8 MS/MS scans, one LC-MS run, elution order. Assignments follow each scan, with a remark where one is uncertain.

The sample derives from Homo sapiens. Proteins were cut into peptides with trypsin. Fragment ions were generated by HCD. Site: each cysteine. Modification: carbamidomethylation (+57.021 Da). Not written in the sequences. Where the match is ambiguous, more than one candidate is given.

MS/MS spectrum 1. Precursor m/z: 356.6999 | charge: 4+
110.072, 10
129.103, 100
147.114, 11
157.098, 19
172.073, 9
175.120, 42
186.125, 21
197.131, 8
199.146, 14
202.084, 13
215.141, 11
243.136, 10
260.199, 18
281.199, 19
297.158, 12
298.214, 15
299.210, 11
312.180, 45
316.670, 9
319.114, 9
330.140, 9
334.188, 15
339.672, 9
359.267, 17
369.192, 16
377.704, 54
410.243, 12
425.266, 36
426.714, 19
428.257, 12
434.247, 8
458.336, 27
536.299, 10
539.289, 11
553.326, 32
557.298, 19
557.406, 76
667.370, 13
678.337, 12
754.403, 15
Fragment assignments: 175.120 [y1+], 312.180 [y2+], 425.266 [y3+], 553.326 [y4+], 667.370 [y5+], 334.188 [y5++], 754.403 [y6+], 377.704 [y6++], 434.247 [y7++], 186.125 [b2+], 299.210 [b3+], 428.257 [b4+], 557.298 [b5+], 536.299 [y4-NH3+], 369.192 [y6-NH3++], 281.199 [b3-H2O+], 410.243 [b4-H2O+], 539.289 [b5-H2O+], 202.084 [internal-SN], 215.141 [internal-LE-CO], 243.136 [internal-LE], 110.072 [imm(H)]
Peptide call: GKLEELSNQLHR (prob. 99%)
Bonds covered: 10 of 11
Protein: Unconventional myosin-Vc (MYO5C, Q9NQX4)

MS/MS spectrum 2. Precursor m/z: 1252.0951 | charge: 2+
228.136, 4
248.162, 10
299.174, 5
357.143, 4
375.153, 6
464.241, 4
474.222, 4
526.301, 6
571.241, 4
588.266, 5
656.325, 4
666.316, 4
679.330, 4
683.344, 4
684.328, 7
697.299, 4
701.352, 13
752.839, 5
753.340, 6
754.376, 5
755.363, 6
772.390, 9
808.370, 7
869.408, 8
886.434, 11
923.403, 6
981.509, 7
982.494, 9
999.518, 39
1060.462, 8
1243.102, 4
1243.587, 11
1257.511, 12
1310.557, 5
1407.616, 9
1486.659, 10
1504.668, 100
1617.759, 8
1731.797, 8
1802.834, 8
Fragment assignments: 248.162 [y2+], 464.241 [y4+], 679.330 [y6+], 808.370 [y7+], 923.403 [y8+], 1060.462 [y9+], 1310.557 [y11+], 1407.616 [y12+], 1504.668 [y13+], 752.839 [y13++], 1617.759 [y14+], 1731.797 [y15+], 1802.834 [y16+], 375.153 [b4+], 474.222 [b5+], 588.266 [b6+], 701.352 [b7+], 772.390 [b8+], 886.434 [b9+], 999.518 [b10+], 1486.659 [y13-H2O+], 357.143 [b4-H2O+], 571.241 [b6-NH3+], 683.344 [b7-H2O+], 684.328 [b7-NH3+], 754.376 [b8-H2O+], 755.363 [b8-NH3+], 869.408 [b9-NH3+], 981.509 [b10-H2O+], 982.494 [b10-NH3+], 1243.587 [parent-NH3++], 228.136 [internal-NL], 299.174 [internal-NLA], 697.299 [internal-PPSYHN(deam)], 753.340 [y13++ 13C]
Peptide call: ASSEVNLANLPPSYHN(deam)ETNTDTK (prob. 99%)
Bonds covered: 15 of 22
Protein: Dickkopf-related protein 3 (DKK3, Q9UBP4)

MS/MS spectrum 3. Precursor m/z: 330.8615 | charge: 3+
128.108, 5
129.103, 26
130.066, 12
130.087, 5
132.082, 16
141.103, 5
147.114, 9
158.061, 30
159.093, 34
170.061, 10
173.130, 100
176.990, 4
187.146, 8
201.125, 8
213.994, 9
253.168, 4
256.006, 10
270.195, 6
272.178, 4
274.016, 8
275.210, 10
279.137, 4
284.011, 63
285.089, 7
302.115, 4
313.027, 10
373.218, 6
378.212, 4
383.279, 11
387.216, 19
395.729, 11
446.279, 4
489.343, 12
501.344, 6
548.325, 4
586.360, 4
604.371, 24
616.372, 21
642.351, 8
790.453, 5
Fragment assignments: 147.114 [y1+], 275.210 [y2+], 489.343 [y4+], 604.371 [y5+], 790.453 [y6+], 395.729 [y6++], 201.125 [b2+], 129.103 [y1-H2O+], 130.087 [y1-NH3+], 586.360 [y5-H2O+], 387.216 [y6-NH3++], 173.130 [a2+], 302.115 [internal-WD], 159.093 [imm(W)]
Peptide call: SLWDTIKK (prob. 99%)
Bonds covered: 5 of 7
Protein: Abnormal spindle-like microcephaly-associated protein (ASPM, Q8IZT6)

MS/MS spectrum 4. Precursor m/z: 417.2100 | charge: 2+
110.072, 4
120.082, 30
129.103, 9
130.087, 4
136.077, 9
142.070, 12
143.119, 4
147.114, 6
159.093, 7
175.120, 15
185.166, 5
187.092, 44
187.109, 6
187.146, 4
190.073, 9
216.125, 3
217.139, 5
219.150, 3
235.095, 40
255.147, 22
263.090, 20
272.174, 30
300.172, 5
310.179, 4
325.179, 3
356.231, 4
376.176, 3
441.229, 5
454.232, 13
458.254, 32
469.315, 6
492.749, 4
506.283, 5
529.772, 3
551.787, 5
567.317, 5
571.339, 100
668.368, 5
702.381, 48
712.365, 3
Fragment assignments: 175.120 [y1+], 272.174 [y2+], 458.254 [y3+], 571.339 [y4+], 702.381 [y5+], 263.090 [b2+], 376.176 [b3+], 255.147 [y2-NH3+], 441.229 [y3-NH3+], 235.095 [a2+], 300.172 [internal-LW], 159.093 [imm(W)]
Peptide call: MMLWPR (prob. 90%)
Bonds covered: 5 of 5
Protein: Unconventional myosin-IXa (MYO9A, B2RTY4)

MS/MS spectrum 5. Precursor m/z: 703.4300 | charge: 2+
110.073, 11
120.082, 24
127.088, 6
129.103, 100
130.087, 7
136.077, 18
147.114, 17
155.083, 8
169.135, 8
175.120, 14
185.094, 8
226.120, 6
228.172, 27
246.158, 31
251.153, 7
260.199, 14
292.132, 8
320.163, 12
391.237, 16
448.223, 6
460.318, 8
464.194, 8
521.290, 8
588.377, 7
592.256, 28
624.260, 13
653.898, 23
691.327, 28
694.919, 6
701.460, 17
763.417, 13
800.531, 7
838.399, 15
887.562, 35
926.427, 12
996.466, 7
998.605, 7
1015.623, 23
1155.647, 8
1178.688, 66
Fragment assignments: 147.114 [y1+], 260.199 [y2+], 460.318 [y4+], 588.377 [y5+], 701.460 [y6+], 800.531 [y7+], 887.562 [y8+], 1015.623 [y9+], 1178.688 [y10+], 653.898 [y11++], 228.172 [b2+], 391.237 [b3+], 129.103 [y1-H2O+], 130.087 [y1-NH3+], 998.605 [y9-NH3+], 694.919 [parent-NH3++], 292.132 [internal-YQ], 136.077 [imm(Y)]
Peptide call: VKYQSVLQSIIK (prob. 99%)
Bonds covered: 10 of 11
Protein: Abnormal spindle-like microcephaly-associated protein (ASPM, Q8IZT6)

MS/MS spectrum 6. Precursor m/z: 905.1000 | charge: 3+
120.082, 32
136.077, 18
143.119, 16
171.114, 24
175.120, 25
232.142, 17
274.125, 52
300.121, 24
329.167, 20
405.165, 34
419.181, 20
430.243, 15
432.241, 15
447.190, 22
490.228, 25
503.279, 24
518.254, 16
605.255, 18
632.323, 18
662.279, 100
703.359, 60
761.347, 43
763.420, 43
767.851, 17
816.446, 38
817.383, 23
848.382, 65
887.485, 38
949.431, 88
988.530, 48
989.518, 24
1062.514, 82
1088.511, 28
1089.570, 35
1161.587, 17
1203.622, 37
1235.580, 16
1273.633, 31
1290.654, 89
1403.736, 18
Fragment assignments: 175.120 [y1+], 232.142 [y2+], 490.228 [y4+], 605.255 [y5+], 662.279 [y6+], 761.347 [y7+], 848.382 [y8+], 949.431 [y9+], 1062.514 [y10+], 1161.587 [y11+], 1088.511 [b10+], 1235.580 [b11+], 120.082 [imm(F)]
Peptide call: ITN(deam)NQTGQMVFSETVITSVGDEEGR (prob. 25%); alternatively ITNN(deam)QTGQMVFSETVITSVGDEEGR (prob. 25%); alternatively ITNNQ(deam)TGQMVFSETVITSVGDEEGR (prob. 20%); alternatively ITNNQTGQ(deam)MVFSETVITSVGDEEGR (prob. 20%)
The doubt is over which residue is modified.
Protein: Dickkopf-related protein 3 (DKK3, Q9UBP4)

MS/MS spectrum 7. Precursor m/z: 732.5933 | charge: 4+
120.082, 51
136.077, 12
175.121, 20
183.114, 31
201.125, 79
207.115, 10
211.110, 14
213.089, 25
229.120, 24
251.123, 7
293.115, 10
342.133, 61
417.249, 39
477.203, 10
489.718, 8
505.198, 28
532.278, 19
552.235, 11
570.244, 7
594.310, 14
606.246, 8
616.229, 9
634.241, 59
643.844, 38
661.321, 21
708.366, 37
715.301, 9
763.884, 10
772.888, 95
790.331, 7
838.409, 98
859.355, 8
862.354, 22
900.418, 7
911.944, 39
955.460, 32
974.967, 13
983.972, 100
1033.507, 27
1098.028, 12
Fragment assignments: 175.121 [y1+], 417.249 [y3+], 532.278 [y4+], 661.321 [y5+], 594.310 [y9++], 643.844 [y10++], 708.366 [y11++], 772.888 [y12++], 838.409 [y13++], 911.944 [y14++], 955.460 [y15++], 983.972 [y16++], 1033.507 [y17++], 1098.028 [y18++], 900.418 [y22+++], 229.120 [b2+], 570.244 [b5+], 862.354 [b7+], 763.884 [y12-H2O++], 974.967 [y16-H2O++], 211.110 [b2-H2O+], 552.235 [b5-H2O+], 715.301 [b6-H2O+], 201.125 [a2+], 213.089 [internal-PD], 293.115 [internal-EY], 342.133 [internal-PDE], 505.198 [internal-PDEY], 634.241 [internal-PDEYE], 120.082 [imm(F)], 136.077 [imm(Y)]
Peptide call: EVPDEYEVGSFMEEVRQELEDLER (prob. 99%)
Bonds covered: 16 of 23
Protein: Dickkopf-related protein 3 (DKK3, Q9UBP4)

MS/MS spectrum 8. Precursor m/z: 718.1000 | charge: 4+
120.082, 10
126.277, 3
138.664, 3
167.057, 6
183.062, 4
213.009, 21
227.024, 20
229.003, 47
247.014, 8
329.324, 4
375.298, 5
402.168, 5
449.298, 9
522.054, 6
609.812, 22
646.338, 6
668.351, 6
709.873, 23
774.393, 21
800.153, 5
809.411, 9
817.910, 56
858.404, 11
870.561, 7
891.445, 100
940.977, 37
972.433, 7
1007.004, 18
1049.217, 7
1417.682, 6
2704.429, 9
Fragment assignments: 646.338 [y5+], 609.812 [y11++], 709.873 [y13++], 774.393 [y14++], 817.910 [y15++], 891.445 [y16++], 940.977 [y17++], 858.404 [b8+], 120.082 [imm(F)]
Peptide call: ITN(deam)NQTGQMVFSETVITSVGDEEGRR (prob. 30%); alternatively ITNN(deam)QTGQMVFSETVITSVGDEEGRR (prob. 30%); alternatively ITNNQ(deam)TGQMVFSETVITSVGDEEGRR (prob. 20%); alternatively ITNNQTGQ(deam)MVFSETVITSVGDEEGRR (prob. 10%)
The doubt is over which residue is modified.
Protein: Dickkopf-related protein 3 (DKK3, Q9UBP4)